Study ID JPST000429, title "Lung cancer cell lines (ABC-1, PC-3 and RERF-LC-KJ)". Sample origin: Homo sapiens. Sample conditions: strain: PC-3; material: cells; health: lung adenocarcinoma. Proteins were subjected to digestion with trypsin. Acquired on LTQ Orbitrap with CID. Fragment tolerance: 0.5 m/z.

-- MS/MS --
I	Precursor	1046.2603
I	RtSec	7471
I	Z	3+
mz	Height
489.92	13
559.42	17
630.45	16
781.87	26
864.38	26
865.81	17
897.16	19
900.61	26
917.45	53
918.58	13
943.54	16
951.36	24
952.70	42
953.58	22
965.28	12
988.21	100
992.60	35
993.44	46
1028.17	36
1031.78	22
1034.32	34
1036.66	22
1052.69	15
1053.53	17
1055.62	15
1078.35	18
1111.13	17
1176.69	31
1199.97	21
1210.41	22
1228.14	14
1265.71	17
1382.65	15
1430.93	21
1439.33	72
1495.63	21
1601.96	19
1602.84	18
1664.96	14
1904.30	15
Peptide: unidentified
Neutral mass: 3135.759 Da